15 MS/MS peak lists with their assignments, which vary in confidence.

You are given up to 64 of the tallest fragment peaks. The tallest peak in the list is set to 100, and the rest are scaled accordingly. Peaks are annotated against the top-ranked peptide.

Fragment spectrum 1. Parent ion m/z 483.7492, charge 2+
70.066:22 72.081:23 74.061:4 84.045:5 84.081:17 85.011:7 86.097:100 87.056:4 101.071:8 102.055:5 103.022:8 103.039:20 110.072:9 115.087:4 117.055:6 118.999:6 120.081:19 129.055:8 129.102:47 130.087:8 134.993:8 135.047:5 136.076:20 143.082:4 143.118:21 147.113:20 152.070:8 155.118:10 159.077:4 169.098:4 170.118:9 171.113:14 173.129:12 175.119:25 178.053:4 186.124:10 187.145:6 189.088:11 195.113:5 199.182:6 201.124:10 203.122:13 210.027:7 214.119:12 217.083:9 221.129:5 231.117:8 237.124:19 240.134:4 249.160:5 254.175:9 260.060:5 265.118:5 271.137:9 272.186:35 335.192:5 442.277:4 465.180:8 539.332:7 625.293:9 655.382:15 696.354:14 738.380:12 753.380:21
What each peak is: 70.066 [imm P] | 74.061 [imm T] | 84.081 [imm K-NH3] | 86.097 [imm L/I] | 129.102 [y1-H2O] | 130.087 [y1-NH3] | 136.076 [imm Y] | 147.113 [y1] | 186.124 [a2] | 214.119 [b2] | 271.137 [b3] | 335.192 [y3] | 696.354 [y6] | 753.380 [y7]
ID: [+43.0058]-GIGPTYSTK - 0.30; or another sequence or form - 0.70

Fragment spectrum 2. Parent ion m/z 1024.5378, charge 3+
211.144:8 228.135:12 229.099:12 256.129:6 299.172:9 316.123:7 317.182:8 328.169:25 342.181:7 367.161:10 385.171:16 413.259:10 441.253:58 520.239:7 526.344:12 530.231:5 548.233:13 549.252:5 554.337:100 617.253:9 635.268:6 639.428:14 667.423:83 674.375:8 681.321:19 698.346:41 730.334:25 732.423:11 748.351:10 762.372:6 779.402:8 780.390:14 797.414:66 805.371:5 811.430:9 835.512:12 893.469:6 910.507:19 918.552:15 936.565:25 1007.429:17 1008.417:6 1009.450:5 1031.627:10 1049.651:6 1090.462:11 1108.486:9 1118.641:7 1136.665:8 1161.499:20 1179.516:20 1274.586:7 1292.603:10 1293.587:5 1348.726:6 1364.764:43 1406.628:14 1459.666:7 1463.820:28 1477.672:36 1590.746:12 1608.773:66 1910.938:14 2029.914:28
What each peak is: 211.144 [b2] | 228.135 [int. LN] | 229.099 [int. PM] | 256.129 [int. PGT] | 299.172 [y3-H2O] | 316.123 [int. SNN] | 317.182 [y3] | 328.169 [int. PMV] | 342.181 [b3] | 385.171 [int. PGTE] | 413.259 [a4] | 441.253 [b4] | 526.344 [a5] | 548.233 [int. PGTEY] | 554.337 [b5] | 635.268 [int. PGTEYS] | 639.428 [a6] | 667.423 [b6] | 835.512 [b8] | 918.552 [b9-H2O] | 936.565 [b9] | 1031.627 [b10-H2O] | 1049.651 [b10] | 1136.665 [b11] | 1364.764 [b13] | 1463.820 [b14] | 1590.746 [y16-H2O] | 1608.773 [y16]
ID: IPMVLIPATLSNNVPGTEYSLGSDTALNAL - 0.90
Theoretical neutral mass: 3070.5897 Da
Residues whose order the peaks leave open: I1-P2, P7-A8, P15-L27, N28-L30

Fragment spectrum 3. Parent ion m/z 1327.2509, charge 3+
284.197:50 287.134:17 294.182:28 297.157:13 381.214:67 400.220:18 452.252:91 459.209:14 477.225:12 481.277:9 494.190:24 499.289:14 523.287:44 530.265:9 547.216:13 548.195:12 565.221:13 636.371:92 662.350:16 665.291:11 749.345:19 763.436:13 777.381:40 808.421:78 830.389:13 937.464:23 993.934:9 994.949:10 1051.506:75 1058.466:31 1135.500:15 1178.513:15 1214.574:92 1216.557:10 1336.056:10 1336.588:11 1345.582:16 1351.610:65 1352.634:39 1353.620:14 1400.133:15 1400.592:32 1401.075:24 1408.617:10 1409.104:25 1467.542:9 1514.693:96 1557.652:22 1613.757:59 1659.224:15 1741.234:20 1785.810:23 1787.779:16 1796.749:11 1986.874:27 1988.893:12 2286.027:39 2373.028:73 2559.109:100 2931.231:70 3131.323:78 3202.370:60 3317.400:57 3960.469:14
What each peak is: 284.197 [b3] | 287.134 [int. ASQ] | 294.182 [y2] | 381.214 [y3] | 400.220 [int. LASQ] | 452.252 [y4] | 481.277 [b5-H2O] | 494.190 [int. SQYD] | 499.289 [b5] | 523.287 [y5] | 636.371 [y6] | 662.350 [b6] | 749.345 [y13-NH3(2+)] | 777.381 [b7] | 808.421 [y8] | 937.464 [y9] | 993.934 [y18(2+)] | 1051.506 [y10] | 1178.513 [y23-NH3(2+)] | 1214.574 [y11] | 1336.056 [y26-NH3(2+)] | 1351.610 [y12] | 1408.617 [y27(2+)] | 1514.693 [y13] | 1557.652 [y30-NH3(2+)] | 1613.757 [y14] | 1659.224 [y32(2+)] | 1785.810 [y16] | 1986.874 [y18] | 2286.027 [y22] | 2373.028 [y23] | 2559.109 [y25] | 2931.231 [y28] | 3131.323 [y30] | 3202.370 [y31] | 3317.400 [y32]
ID: VLASQYDASLDQEGESGNGASNGDVYHYNEGDLAASFK with an M+1 precursor - 0.40; or VLASQYDASLDQEGESGNGASN[+0.9840]GDVYHYNEGDLAASFK - 0.25; or VLASQYDASLDQ[+0.9840]EGESGNGASNGDVYHYNEGDLAASFK - 0.20; or VLASQYDASLDQEGESGN[+0.9840]GASNGDVYHYNEGDLAASFK - 0.10
Deamidation and a 13C precursor both add about 1 Da.

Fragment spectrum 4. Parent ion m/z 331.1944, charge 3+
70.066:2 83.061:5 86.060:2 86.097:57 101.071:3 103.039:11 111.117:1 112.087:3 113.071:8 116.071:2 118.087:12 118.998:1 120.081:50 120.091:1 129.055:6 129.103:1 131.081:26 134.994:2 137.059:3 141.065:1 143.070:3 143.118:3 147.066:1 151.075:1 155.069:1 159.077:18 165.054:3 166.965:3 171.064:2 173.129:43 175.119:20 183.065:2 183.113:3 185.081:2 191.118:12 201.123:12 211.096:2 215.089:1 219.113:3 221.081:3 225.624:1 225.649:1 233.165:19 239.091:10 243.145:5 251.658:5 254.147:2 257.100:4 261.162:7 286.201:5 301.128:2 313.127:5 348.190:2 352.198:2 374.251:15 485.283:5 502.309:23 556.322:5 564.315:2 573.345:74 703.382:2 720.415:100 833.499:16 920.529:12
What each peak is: 86.097 [imm L/I] | 101.071 [imm Q] | 112.087 [imm R-NH3] | 120.081 [imm F] | 131.081 [a2] | 141.065 [b2-H2O] | 159.077 [b2] | 173.129 [int. SL-CO] | 175.119 [y1] | 183.113 [int. SL-H2O] | 191.118 [int. FA-CO] | 201.123 [int. SL] | 219.113 [int. FA] | 233.165 [int. LF-CO] | 243.145 [y4-NH3(2+)] | 251.658 [y4(2+)] | 254.147 [b3-H2O] | 261.162 [int. LF] | 348.190 [int. SLF] | 352.198 [y6-NH3(2+)] | 374.251 [y3] | 485.283 [y4-NH3] | 502.309 [y4] | 556.322 [y5-NH3] | 573.345 [y5] | 703.382 [y6-NH3] | 720.415 [y6] | 833.499 [y7] | 920.529 [y8]
ID: ASLFAQGK[+14.0157]R - 0.90
Theoretical neutral mass: 990.5611 Da
Residues whose order the peaks leave open: G7-K8

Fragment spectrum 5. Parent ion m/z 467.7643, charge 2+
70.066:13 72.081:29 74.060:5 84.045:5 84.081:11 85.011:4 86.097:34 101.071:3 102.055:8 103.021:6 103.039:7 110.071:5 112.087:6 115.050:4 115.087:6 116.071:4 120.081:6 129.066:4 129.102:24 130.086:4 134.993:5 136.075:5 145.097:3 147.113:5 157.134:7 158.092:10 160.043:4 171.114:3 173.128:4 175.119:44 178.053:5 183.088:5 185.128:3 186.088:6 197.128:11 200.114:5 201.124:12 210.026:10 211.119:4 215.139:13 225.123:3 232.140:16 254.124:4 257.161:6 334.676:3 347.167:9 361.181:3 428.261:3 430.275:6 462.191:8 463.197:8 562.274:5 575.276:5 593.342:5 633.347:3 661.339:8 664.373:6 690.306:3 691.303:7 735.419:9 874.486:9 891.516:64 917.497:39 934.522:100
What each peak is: 72.081 [imm V] | 112.087 [imm R-NH3] | 136.075 [imm Y] | 158.092 [y1-NH3] | 175.119 [y1] | 200.114 [b1] | 254.124 [b2-NH3] | 257.161 [y2-NH3] | 430.275 [y4] | 562.274 [b5] | 593.342 [y5] | 633.347 [a6] | 661.339 [b6] | 664.373 [y6] | 735.419 [y7] | 934.522 [precursor]
ID: [+43.0058]-RAAYGVVR - 0.85; or another sequence or form - 0.15
Theoretical neutral mass: 933.5144 Da
Residues whose order the peaks leave open: none

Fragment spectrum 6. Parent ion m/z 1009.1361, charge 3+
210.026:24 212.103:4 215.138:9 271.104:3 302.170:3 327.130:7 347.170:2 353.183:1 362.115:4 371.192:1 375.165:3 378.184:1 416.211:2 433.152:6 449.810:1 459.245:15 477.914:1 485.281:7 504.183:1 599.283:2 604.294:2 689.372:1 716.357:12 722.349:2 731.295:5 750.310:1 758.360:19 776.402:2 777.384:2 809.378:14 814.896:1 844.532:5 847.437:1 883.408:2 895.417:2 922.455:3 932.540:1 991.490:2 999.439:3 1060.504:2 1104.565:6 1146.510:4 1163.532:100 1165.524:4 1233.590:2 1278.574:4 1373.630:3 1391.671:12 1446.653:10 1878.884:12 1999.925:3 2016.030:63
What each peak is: 212.103 [int. NP] | 215.138 [b2] | 302.170 [b3] | 327.130 [int. PND] | 375.165 [int. PNY] | 416.211 [b4] | 459.245 [y3] | 716.357 [int. PNYLLD] | 731.295 [int. PNDFQE] | 758.360 [y6] | 895.417 [y7] | 999.439 [b9-H2O] | 1146.510 [b10] | 1163.532 [y10] | 1278.574 [y11] | 1373.630 [y12-H2O] | 1878.884 [y16]
ID: TLSNPNDFQEPNYLLDPGNHPSDHFR with an M+1 precursor - 0.90
Theoretical neutral mass: 3023.3798 Da
Residues whose order the peaks leave open: T1-L2, P5-E10, P11-L15, P17-N19, P21-D23, H24-R26

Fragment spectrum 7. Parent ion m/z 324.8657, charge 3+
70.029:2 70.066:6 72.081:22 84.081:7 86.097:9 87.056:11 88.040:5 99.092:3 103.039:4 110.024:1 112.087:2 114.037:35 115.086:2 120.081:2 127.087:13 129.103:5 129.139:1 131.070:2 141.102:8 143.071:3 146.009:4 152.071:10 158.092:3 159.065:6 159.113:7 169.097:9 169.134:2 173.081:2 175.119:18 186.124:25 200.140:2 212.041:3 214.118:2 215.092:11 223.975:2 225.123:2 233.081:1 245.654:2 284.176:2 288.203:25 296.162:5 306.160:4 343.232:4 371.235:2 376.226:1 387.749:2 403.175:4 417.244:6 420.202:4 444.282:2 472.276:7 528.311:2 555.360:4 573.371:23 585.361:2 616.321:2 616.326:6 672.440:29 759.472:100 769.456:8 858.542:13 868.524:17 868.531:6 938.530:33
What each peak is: 72.081 [imm V] | 86.097 [imm L/I] | 87.056 [a1] | 112.087 [imm R-NH3] | 158.092 [y1-NH3] | 175.119 [y1] | 186.124 [a2] | 214.118 [b2] | 288.203 [y2] | 343.232 [int. SVK[+28.0313]] | 371.235 [y6-H2O(2+)] | 417.244 [y3] | 472.276 [int. SVK[+28.0313]E] | 555.360 [y4-H2O] | 573.371 [y4] | 672.440 [y5] | 759.472 [y6] | 858.542 [y7]
ID: NVSVK[+28.0313]EIR - 0.90
Theoretical neutral mass: 971.5764 Da
Residues whose order the peaks leave open: none

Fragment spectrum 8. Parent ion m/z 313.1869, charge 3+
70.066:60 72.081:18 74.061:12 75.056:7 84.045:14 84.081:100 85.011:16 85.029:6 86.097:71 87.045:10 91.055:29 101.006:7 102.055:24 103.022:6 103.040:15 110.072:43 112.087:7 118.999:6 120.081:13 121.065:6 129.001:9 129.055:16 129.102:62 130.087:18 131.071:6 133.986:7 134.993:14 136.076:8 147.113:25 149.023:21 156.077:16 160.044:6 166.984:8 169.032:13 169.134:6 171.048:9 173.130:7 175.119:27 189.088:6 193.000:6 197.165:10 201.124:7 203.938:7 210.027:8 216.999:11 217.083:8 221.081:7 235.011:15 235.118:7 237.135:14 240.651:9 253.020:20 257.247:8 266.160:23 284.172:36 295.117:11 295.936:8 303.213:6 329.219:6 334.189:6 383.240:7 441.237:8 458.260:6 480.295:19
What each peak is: 70.066 [imm P] | 72.081 [imm V] | 74.061 [y1(2+)] | 84.045 [imm E-H2O] | 84.081 [imm K-NH3] | 86.097 [imm L/I] | 102.055 [imm E] | 110.072 [imm H] | 129.102 [y1-H2O] | 130.087 [y1-NH3] | 147.113 [y1] | 240.651 [y4(2+)] | 266.160 [y2-H2O] | 284.172 [y2] | 329.219 [b3] | 334.189 [int. PVH] | 383.240 [y3] | 441.237 [b4-NH3] | 458.260 [b4] | 480.295 [y4]
ID: KLSEPVHK - 0.98
Theoretical neutral mass: 936.5393 Da
Residues whose order the peaks leave open: K1-S3

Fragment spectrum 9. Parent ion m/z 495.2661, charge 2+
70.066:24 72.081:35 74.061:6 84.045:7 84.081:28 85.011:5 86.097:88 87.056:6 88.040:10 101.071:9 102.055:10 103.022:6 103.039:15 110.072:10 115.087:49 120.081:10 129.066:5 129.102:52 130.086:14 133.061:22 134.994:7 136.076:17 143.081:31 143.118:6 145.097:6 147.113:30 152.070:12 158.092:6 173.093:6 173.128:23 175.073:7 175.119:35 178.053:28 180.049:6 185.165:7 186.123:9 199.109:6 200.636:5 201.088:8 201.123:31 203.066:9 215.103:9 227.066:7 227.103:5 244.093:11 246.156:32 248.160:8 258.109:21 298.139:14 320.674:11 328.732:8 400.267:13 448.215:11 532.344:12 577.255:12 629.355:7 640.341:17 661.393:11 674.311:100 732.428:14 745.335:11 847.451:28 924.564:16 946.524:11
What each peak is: 72.081 [imm V] | 74.061 [imm T] | 84.045 [imm E-H2O] | 84.081 [imm K-NH3] | 88.040 [imm D] | 102.055 [imm E] | 115.087 [a1] | 129.102 [y1-H2O] | 130.086 [y1-NH3] | 143.081 [b1] | 147.113 [y1] | 248.160 [y2] | 258.109 [b2] | 532.344 [y5] | 661.393 [y6] | 732.428 [y7] | 847.451 [y8]
ID: [+43.0058]-VDAEGKVTK - 0.85; or another sequence or form - 0.15
Theoretical neutral mass: 988.5189 Da
Residues whose order the peaks leave open: G5-V7

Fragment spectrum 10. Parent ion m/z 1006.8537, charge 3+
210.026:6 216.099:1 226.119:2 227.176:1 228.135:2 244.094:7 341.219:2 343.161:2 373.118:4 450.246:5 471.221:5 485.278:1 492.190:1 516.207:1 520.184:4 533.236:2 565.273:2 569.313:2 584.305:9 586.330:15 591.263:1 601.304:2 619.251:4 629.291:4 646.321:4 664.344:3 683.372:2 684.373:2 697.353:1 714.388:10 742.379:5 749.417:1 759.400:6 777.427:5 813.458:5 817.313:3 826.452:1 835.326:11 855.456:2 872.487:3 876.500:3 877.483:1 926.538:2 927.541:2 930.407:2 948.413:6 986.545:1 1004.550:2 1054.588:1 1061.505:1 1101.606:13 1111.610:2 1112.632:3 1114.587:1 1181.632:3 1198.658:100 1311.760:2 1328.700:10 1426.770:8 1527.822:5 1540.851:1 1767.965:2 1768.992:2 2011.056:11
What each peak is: 216.099 [int. DQ-CO] | 226.119 [int. PQ] | 227.176 [int. IL] | 228.135 [b2] | 244.094 [int. DQ] | 341.219 [int. QVL] | 343.161 [int. VDQ] | 373.118 [int. PC[+57.0215]D] | 450.246 [y3] | 520.184 [int. PC[+57.0215]DF] | 565.273 [y4] | 619.251 [int. PC[+57.0215]DFV] | 629.291 [b6-NH3] | 646.321 [b6] | 664.344 [y5] | 742.379 [b7-NH3] | 759.400 [b7] | 777.427 [y6] | 855.456 [b8-NH3] | 872.487 [b8] | 876.500 [y7] | 986.545 [y8-H2O] | 1004.550 [y8] | 1101.606 [y9] | 1181.632 [y10-NH3] | 1198.658 [y10] | 1426.770 [y12] | 1527.822 [y13]
ID: INGDFVILPC[+57.0215]DFVTDIPPQVLVDQFR with an M+1 precursor - 0.98
Theoretical neutral mass: 3016.5368 Da
Residues whose order the peaks leave open: I1-N2, G3-V6, P9-V13, D15-I16, Q24-R26

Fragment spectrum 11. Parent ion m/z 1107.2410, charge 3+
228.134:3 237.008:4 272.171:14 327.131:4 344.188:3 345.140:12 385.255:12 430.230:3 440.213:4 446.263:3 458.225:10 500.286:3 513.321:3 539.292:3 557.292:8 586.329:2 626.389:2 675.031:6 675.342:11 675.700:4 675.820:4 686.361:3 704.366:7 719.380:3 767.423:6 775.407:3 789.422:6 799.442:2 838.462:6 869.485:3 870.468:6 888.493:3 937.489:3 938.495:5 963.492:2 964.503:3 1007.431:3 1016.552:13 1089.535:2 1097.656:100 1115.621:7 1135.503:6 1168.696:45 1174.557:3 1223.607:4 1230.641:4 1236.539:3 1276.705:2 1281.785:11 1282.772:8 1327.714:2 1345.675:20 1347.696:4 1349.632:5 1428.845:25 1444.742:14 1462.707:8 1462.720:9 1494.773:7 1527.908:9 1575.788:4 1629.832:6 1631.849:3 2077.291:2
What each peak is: 272.171 [y2] | 385.255 [y3] | 513.321 [y4] | 626.389 [y5] | 686.361 [b7-H2O] | 704.366 [b7] | 869.485 [y7] | 937.489 [b18(2+)] | 1016.552 [y8] | 1115.621 [y9] | 1230.641 [y10] | 1345.675 [y11] | 1349.632 [b13] | 1444.742 [y12] | 1462.720 [b14] | 1494.773 [y27-H2O(2+)] | 1575.788 [b15] | 1629.832 [y14]
ID: ITPTPGHTNDLSDILINAVDDVFNELQLPR with an M+2 precursor - 0.99
Theoretical neutral mass: 3316.6939 Da
Residues whose order the peaks leave open: I1-H7, T8-D13, N17-A18, N24-E25, P29-R30

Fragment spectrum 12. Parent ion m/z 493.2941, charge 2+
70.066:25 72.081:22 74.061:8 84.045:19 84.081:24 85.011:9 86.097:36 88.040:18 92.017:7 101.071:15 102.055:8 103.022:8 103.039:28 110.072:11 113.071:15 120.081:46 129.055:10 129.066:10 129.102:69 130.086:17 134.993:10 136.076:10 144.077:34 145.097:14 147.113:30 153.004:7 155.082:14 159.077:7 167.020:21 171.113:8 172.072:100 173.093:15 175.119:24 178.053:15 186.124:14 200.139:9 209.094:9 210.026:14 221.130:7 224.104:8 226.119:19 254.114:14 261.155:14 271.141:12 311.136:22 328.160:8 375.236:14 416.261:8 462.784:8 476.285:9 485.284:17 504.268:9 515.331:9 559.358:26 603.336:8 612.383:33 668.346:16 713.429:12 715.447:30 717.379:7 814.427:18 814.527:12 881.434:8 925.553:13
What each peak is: 72.081 [imm V] | 84.045 [imm Q-NH3] | 84.081 [imm K-NH3] | 86.097 [imm L/I] | 101.071 [imm Q] | 129.102 [y1-H2O] | 130.086 [y1-NH3] | 144.077 [a1] | 147.113 [y1] | 172.072 [b1] | 254.114 [b2-NH3] | 261.155 [y2] | 271.141 [b2] | 311.136 [b3-NH3] | 328.160 [b3] | 559.358 [y5] | 715.447 [y7]
ID: [+43.0058]-QVGVGKLNK - 0.85; or another sequence or form - 0.15
Theoretical neutral mass: 984.5716 Da
Residues whose order the peaks leave open: G5-L7

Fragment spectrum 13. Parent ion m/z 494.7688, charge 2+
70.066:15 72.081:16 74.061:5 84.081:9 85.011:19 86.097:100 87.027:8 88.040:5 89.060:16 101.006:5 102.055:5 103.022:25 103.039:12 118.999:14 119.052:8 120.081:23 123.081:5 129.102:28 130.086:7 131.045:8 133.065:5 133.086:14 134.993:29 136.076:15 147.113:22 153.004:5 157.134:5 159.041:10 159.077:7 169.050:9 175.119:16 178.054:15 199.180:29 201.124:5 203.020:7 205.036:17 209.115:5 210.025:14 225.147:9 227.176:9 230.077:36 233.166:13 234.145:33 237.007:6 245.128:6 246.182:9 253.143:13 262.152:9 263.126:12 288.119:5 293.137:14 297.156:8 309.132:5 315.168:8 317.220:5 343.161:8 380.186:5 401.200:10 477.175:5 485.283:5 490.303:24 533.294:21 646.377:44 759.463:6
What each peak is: 72.081 [imm V] | 74.061 [imm T] | 84.081 [imm K-NH3] | 86.097 [imm L/I] | 88.040 [imm D] | 129.102 [y1-H2O] | 130.086 [y1-NH3] | 131.045 [a1] | 147.113 [y1] | 159.041 [b1] | 230.077 [b2] | 246.182 [y2] | 288.119 [int. TDA] | 315.168 [a3] | 317.220 [y3] | 343.161 [b3] | 533.294 [y5] | 646.377 [y6] | 759.463 [y7]
ID: [+43.0058]-DAILTDAVK - 0.85; or another sequence or form - 0.15
Theoretical neutral mass: 987.5237 Da
Residues whose order the peaks leave open: T5-D6

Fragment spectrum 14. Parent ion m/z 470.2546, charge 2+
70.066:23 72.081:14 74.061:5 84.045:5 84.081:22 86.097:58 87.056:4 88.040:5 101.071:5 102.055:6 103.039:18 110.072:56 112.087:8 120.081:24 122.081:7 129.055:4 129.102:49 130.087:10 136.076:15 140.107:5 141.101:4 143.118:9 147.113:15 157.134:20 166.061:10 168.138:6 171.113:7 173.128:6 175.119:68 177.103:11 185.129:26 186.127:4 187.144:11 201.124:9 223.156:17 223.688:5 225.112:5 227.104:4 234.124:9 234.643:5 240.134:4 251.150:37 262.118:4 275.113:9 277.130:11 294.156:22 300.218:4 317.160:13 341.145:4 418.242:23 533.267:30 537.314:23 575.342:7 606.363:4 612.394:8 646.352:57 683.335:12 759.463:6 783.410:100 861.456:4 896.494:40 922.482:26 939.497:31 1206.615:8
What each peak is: 84.081 [imm K-NH3] | 86.097 [imm L/I] | 88.040 [imm D] | 110.072 [imm H] | 112.087 [imm R-NH3] | 129.102 [a1] | 175.119 [y1] | 223.156 [int. HL-CO] | 251.150 [int. HL] | 294.156 [b2] | 418.242 [y3] | 533.267 [y4] | 646.352 [y5] | 783.410 [y6] | 939.497 [precursor]
ID: [+43.0058]-LHLDKDR - 0.85; or another sequence or form - 0.15
Theoretical neutral mass: 938.4934 Da
Residues whose order the peaks leave open: K5-D6

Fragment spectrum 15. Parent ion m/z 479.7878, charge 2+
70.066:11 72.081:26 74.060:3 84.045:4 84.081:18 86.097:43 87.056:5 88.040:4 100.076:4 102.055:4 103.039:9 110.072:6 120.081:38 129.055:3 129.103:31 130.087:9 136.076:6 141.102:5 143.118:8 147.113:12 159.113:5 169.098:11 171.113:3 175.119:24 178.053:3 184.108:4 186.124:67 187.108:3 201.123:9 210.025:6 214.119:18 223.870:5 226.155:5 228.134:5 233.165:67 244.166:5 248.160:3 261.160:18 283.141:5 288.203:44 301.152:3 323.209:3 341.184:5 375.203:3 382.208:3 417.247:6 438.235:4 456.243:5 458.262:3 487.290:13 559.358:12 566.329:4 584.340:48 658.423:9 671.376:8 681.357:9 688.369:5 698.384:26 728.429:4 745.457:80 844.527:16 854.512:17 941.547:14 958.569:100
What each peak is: 72.081 [imm V] | 84.045 [imm E-H2O] | 86.097 [imm L/I] | 87.056 [a1] | 102.055 [imm E] | 175.119 [y1] | 186.124 [a2] | 214.119 [b2] | 283.141 [b3-H2O] | 288.203 [y2] | 301.152 [b3] | 382.208 [b4-H2O] | 417.247 [y3] | 458.262 [int. SVK[+14.0157]E] | 559.358 [y4] | 658.423 [y5] | 671.376 [b6] | 728.429 [y6-NH3] | 745.457 [y6] | 844.527 [y7] | 958.569 [precursor]
ID: NVSVK[+14.0157]EIR - 0.90
Theoretical neutral mass: 957.5607 Da
Residues whose order the peaks leave open: none

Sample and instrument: The study covers Chlamydomonas reinhardtii and Saccharomyces cerevisiae. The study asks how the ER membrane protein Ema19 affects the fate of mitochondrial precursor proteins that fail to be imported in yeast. Protein cleavage by trypsin. The data come from Q Exactive HF. Fragment peaks have been charge-reduced to 1+ wherever their charge could be determined.